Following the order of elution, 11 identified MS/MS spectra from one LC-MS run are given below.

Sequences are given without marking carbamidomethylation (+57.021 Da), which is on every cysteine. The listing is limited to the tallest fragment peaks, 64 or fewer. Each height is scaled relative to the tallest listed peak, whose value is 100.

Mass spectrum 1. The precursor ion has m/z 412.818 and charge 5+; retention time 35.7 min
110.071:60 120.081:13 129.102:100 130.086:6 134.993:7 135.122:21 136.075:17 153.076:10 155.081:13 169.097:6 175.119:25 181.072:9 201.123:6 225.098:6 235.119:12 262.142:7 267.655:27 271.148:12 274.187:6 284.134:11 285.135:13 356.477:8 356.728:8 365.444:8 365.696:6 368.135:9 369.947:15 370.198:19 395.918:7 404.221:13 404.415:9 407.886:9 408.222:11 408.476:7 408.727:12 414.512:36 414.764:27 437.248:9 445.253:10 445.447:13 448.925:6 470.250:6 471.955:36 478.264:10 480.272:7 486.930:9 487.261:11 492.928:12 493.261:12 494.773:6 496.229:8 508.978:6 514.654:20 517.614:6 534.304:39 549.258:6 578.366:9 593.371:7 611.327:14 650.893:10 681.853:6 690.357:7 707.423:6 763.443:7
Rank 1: [Carbamyl]-HFGKAPGTPHSHTKPYVR (confidence 99%)
PTMs: carbamylation on the N-terminus | From protein: Large ribosomal subunit protein eL18 (RPL18, Q07020) | Position in protein: 151-168
Fragment matches: 175.119 y1 | 274.187 y2 | 437.248 y3 | 534.304 y4 | 267.655 y4^2 | 763.443 y6 | 611.327 y10^2 | 407.886 y10^3 | 690.357 y12^2 | 492.928 y13^3 | 181.072 b1 | 681.853 y12-17^2 | 496.229 b4-17 | 284.134 b5-17^2 | 153.076 a1 | 110.071 H immonium | 120.081 F immonium | 136.075 Y immonium | 408.222 y10^3 13C | 493.261 y13^3 13C

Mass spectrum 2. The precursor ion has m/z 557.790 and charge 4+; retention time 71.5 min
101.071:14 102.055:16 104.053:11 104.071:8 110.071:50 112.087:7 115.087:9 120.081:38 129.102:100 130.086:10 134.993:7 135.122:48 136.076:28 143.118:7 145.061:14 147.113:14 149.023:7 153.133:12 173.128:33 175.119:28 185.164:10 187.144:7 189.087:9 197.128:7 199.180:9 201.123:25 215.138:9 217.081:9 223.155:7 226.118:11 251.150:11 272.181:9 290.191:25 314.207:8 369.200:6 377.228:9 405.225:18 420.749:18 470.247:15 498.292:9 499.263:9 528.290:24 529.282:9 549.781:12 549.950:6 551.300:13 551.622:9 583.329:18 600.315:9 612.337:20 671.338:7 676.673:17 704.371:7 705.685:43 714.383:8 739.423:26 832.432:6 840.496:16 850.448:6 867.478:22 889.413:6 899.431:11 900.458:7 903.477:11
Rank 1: ISGGNDKQGFPMKQGVLTHGR isolated at M+1 (confidence 85%)
PTMs: none | From protein: Small ribosomal subunit protein eS6 (RPS6, P62753) | Position in protein: 52-72
Fragment matches: 175.119 y1 | 369.200 y3 | 470.247 y4 | 583.329 y5 | 739.423 y7 | 867.478 y8 | 498.292 y9^2 | 612.337 y11^2 | 714.383 y13^2 | 600.315 y16^3 | 201.123 b2 | 850.448 y8-17 | 173.128 a2 | 314.207 internal VLT | 101.071 Q immonium | 104.053 M immonium | 110.071 H immonium | 112.087 R-17 immonium | 120.081 F immonium

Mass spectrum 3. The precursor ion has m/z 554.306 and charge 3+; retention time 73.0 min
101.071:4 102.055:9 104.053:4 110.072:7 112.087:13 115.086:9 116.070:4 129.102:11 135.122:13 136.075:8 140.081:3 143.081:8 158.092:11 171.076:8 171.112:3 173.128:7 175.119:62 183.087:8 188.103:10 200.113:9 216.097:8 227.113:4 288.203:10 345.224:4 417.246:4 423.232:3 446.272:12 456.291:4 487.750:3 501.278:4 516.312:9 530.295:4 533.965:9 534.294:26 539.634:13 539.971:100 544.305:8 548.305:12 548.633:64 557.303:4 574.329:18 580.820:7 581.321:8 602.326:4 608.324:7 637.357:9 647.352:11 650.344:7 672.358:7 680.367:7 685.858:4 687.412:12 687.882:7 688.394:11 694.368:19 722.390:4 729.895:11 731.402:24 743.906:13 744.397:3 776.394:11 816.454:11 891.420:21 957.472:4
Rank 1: [Carbamyl]-RSTITSREIQTAVR (confidence 99%)
PTMs: carbamylation on the N-terminus
Fragment matches: 175.119 y1 | 345.224 y3 | 446.272 y4 | 574.329 y5 | 687.412 y6 | 816.454 y7 | 530.295 y9^2 | 580.820 y10^2 | 637.357 y11^2 | 687.882 y12^2 | 731.402 y13^2 | 200.113 b1 | 501.278 b4 | 602.326 b5 | 423.232 b7^2 | 487.750 b8^2 | 608.324 b10^2 | 694.368 b12^2 | 743.906 b13^2 | 158.092 y1-17 | 557.303 y5-17 | 722.390 y13-18^2 | 957.472 b8-17 | 650.344 b11-17^2 | 685.858 b12-17^2 | 548.305 parent-18^3 | 548.633 parent-17^3 | 171.112 internal AV | 101.071 Q immonium | 102.055 E immonium | 112.087 R-17 immonium | 581.321 y10^2 13C

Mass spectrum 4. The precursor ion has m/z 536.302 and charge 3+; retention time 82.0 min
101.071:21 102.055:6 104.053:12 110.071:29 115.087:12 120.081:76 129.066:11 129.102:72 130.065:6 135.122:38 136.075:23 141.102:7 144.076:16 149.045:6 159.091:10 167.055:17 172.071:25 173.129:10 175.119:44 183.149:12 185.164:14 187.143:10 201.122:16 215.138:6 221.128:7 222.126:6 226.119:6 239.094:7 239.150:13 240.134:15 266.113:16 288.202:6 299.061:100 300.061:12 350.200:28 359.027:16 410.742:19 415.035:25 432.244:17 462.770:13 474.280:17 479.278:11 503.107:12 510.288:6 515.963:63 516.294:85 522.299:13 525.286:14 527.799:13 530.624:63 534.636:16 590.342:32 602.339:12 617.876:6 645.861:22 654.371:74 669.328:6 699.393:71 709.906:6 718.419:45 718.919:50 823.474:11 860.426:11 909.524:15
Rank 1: [Carbamyl]-QKQNRPIPQWIR (confidence 99%)
PTMs: carbamylation on the N-terminus
Fragment matches: 175.119 y1 | 288.202 y2 | 474.280 y3 | 602.339 y4 | 699.393 y5 | 350.200 y5^2 | 909.524 y7 | 590.342 y9^2 | 654.371 y10^2 | 718.419 y11^2 | 479.278 y11^3 | 172.071 b1 | 645.861 y10-17^2 | 709.906 y11-17^2 | 144.076 a1 | 530.624 parent-17^3 | 101.071 Q immonium | 159.091 W immonium | 718.919 y11^2 13C

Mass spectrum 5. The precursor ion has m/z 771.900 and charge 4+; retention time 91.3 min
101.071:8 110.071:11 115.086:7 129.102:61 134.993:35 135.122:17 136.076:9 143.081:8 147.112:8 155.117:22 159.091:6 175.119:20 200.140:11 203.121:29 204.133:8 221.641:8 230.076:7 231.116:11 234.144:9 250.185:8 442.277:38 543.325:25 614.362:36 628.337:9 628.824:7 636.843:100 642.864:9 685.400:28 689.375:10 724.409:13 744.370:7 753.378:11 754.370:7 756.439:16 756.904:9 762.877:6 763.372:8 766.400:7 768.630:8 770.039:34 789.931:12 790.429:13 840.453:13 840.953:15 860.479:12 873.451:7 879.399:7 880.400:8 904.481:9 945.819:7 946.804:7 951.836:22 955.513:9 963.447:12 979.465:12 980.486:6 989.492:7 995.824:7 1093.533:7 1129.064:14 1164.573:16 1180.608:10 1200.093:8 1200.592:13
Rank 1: VMSTQRVANTSTQTMGPRPAAAAAAATPAVR isolated at M+1 (confidence 90%)
PTMs: none | From protein: Polyadenylate-binding protein 1 (PABPC1, P11940) | Position in protein: 476-506
Fragment matches: 175.119 y1 | 442.277 y4 | 221.641 y4^2 | 543.325 y5 | 614.362 y6 | 685.400 y7 | 756.439 y8 | 724.409 y16^2 | 789.931 y17^2 | 840.453 y18^2 | 904.481 y19^2 | 951.836 y29^3 | 231.116 b2 | 873.451 b8 | 753.378 b14^2 | 1093.533 b21^2 | 1129.064 b22^2 | 1164.573 b23^2 | 1200.093 b24^2 | 744.370 b14-18^2 | 203.121 a2 | 101.071 Q immonium | 790.429 y17^2 13C | 840.953 y18^2 13C | 1200.592 b24^2 13C

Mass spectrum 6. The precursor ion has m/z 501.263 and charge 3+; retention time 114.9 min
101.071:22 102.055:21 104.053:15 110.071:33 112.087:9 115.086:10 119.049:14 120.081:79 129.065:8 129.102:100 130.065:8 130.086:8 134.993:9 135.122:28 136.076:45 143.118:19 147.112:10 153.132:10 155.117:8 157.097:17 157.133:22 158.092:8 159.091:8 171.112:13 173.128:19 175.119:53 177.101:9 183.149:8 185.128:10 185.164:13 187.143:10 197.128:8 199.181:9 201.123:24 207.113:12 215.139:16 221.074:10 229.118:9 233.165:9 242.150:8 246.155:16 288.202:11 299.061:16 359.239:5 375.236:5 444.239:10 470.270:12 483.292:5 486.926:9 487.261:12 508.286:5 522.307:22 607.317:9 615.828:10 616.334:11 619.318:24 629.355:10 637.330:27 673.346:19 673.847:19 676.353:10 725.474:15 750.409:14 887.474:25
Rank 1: [Carbamyl]-LDSQKHIDFSLR (confidence 99%)
PTMs: carbamylation on the N-terminus | From protein: Small ribosomal subunit protein uS4 (RPS9, P46781) | Position in protein: 151-162
Fragment matches: 175.119 y1 | 288.202 y2 | 375.236 y3 | 522.307 y4 | 637.330 y5 | 750.409 y6 | 887.474 y7 | 444.239 y7^2 | 508.286 y8^2 | 615.828 y10^2 | 673.346 y11^2 | 157.097 b1 | 158.092 y1-17 | 619.318 y5-18 | 607.317 y10-17^2 | 129.102 a1 | 173.128 internal SL-28 | 201.123 internal SL | 229.118 internal ID | 101.071 Q immonium | 110.071 H immonium | 112.087 R-17 immonium | 120.081 F immonium | 616.334 y10^2 13C | 673.847 y11^2 13C

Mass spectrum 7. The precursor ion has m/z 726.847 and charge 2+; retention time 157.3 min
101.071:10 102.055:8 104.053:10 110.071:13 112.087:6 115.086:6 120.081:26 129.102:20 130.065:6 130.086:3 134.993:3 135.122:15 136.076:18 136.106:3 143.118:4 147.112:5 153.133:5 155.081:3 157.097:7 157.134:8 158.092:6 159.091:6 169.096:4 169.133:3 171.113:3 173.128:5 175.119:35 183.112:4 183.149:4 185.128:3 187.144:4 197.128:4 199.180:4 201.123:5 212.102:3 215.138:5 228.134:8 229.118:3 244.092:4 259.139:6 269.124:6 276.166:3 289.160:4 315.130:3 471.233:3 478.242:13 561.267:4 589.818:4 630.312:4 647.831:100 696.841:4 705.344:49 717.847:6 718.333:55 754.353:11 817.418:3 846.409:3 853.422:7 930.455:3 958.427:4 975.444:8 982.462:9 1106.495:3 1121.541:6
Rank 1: [Carbamyl]-DGVREVFEMATR (confidence 99%)
PTMs: carbamylation on the N-terminus | From protein: Transforming protein RhoA (RHOA, P61586) | Position in protein: 165-176
Fragment matches: 175.119 y1 | 276.166 y2 | 478.242 y4 | 754.353 y6 | 853.422 y7 | 982.462 y8 | 647.831 y11^2 | 315.130 b3 | 471.233 b4 | 846.409 b7 | 975.444 b8 | 1106.495 b9 | 158.092 y1-17 | 259.139 y2-17 | 1121.541 y9-17 | 561.267 y9-17^2 | 958.427 b8-17 | 717.847 parent-18^2 | 718.333 parent-17^2 | 129.102 internal GV-28 | 157.097 internal GV | 201.123 internal EV-28 | 229.118 internal EV | 102.055 E immonium | 104.053 M immonium | 112.087 R-17 immonium | 120.081 F immonium

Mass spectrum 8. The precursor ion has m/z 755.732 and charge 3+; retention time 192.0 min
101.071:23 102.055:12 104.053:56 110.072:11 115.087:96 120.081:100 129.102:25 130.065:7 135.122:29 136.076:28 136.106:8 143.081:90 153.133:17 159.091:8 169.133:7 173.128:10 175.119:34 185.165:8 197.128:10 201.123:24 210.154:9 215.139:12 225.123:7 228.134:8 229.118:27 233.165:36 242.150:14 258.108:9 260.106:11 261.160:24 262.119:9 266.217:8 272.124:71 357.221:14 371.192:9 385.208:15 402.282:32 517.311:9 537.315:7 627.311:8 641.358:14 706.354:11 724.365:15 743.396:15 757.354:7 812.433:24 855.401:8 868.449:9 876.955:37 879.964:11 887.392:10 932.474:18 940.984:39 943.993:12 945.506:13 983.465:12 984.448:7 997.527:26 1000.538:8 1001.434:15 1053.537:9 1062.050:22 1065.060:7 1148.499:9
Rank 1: [Carbamyl]-VELQELNDRFANYIDKVR (confidence 90%)
PTMs: carbamylation on the N-terminus | From protein: Vimentin (VIM, P08670) | Position in protein: 105-122
Fragment matches: 175.119 y1 | 402.282 y3 | 517.311 y4 | 641.358 y10^2 | 812.433 y13^2 | 876.955 y14^2 | 940.984 y15^2 | 997.527 y16^2 | 1062.050 y17^2 | 143.081 b1 | 272.124 b2 | 385.208 b3 | 868.449 y14-17^2 | 932.474 y15-17^2 | 1053.537 y17-17^2 | 115.087 a1 | 201.123 internal ID-28 | 228.134 internal LN | 229.118 internal ID | 242.150 internal LQ | 258.108 internal QE | 371.192 internal ELQ | 101.071 Q immonium | 102.055 E immonium | 120.081 F immonium | 136.076 Y immonium

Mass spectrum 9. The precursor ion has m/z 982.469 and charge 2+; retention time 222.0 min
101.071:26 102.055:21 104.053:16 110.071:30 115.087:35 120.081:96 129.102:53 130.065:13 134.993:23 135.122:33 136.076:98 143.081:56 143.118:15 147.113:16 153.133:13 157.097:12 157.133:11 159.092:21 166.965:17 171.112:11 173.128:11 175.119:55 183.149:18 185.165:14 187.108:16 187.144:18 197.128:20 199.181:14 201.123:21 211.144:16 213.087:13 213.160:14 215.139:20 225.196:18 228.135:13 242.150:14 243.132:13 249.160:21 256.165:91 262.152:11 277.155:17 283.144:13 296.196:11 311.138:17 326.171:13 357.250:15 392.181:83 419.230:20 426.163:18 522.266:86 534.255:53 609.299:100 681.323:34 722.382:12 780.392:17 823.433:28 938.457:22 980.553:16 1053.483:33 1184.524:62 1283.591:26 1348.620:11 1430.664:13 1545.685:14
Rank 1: [Carbamyl]-VLYDFVMDDTISPYSR (confidence 90%)
PTMs: carbamylation on the N-terminus | From protein: Sphingolipid delta(4)-desaturase DES1 (DEGS1, O15121) | Position in protein: 296-311
Fragment matches: 175.119 y1 | 262.152 y2 | 522.266 y4 | 609.299 y5 | 722.382 y6 | 823.433 y7 | 938.457 y8 | 1053.483 y9 | 1184.524 y10 | 1283.591 y11 | 1430.664 y12 | 1545.685 y13 | 143.081 b1 | 256.165 b2 | 419.230 b3 | 534.255 b4 | 681.323 b5 | 780.392 b6 | 115.087 a1 | 173.128 internal IS-28 | 187.144 internal TI-28 | 197.128 internal TI-18 | 201.123 internal IS | 215.139 internal TI | 249.160 internal LY-28 | 277.155 internal LY | 392.181 internal LYD | 426.163 internal YDF | 104.053 M immonium | 120.081 F immonium | 136.076 Y immonium

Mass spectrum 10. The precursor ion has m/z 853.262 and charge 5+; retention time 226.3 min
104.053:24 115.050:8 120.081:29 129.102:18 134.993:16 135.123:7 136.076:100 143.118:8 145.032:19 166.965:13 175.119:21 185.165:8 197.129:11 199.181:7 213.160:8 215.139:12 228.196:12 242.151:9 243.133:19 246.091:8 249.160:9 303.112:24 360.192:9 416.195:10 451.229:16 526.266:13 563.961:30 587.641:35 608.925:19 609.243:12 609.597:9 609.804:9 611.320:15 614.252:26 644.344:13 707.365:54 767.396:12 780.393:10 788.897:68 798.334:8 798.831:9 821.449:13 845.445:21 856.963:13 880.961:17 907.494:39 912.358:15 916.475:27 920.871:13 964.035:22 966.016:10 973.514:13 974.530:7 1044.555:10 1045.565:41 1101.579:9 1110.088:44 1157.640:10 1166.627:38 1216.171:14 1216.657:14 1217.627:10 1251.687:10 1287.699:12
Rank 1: [Carbamyl]-KGNYAERVGAGAPVYLAAVLEYLTAEILELAGNAARDNKK (confidence 90%)
PTMs: carbamylation on the N-terminus
Fragment matches: 973.514 y9 | 1044.555 y10 | 1157.640 y11 | 821.449 y15^2 | 856.963 y16^2 | 907.494 y17^2 | 964.035 y18^2 | 1045.565 y19^2 | 1110.088 y20^2 | 1166.627 y21^2 | 1216.171 y22^2 | 1251.687 y23^2 | 707.365 b14^2 | 788.897 b15^2 | 526.266 b15^3 | 845.445 b16^2 | 563.961 b16^3 | 880.961 b17^2 | 587.641 b17^3 | 916.475 b18^2 | 611.320 b18^3 | 966.016 b19^2 | 644.344 b19^3 | 129.102 y1-18 | 1101.579 y20-17^2 | 185.165 internal VL-28 | 197.129 internal PV | 213.160 internal VL | 215.139 internal LT | 242.151 internal AAV | 243.133 internal LE | 360.192 internal PVY | 136.076 Y immonium

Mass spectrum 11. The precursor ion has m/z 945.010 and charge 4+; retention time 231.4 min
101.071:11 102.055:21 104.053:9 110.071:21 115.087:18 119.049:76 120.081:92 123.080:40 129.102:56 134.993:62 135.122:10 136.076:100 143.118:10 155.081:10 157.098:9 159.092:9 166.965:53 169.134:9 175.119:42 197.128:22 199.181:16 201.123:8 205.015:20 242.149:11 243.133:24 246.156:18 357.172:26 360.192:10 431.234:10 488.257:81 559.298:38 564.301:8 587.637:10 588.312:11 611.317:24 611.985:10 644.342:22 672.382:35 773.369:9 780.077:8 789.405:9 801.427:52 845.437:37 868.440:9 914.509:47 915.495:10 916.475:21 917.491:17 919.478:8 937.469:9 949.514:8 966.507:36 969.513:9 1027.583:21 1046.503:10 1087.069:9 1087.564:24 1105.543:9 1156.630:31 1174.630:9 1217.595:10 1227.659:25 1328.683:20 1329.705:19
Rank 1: [Carbamyl]-KGNYAERVGAGAPVYLAAVLEYLTAEILELAGNAAR (confidence 90%)
PTMs: carbamylation on the N-terminus
Fragment matches: 175.119 y1 | 246.156 y2 | 431.234 y4 | 488.257 y5 | 559.298 y6 | 672.382 y7 | 801.427 y8 | 914.509 y9 | 1027.583 y10 | 1156.630 y11 | 1227.659 y12 | 1217.595 b12 | 845.437 b16^2 | 587.637 b17^3 | 916.475 b18^2 | 611.317 b18^3 | 644.342 b19^3 | 1087.069 b21^2 | 915.495 y17-17^2 | 129.102 internal VG-28 | 157.098 internal VG | 169.134 internal PV-28 | 197.128 internal PV | 242.149 internal AAV | 243.133 internal LE | 360.192 internal PVY | 102.055 E immonium | 136.076 Y immonium

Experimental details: The sample comes from Homo sapiens. The peptides come from proteins digested with trypsin. Method used for fragmentation: HCD.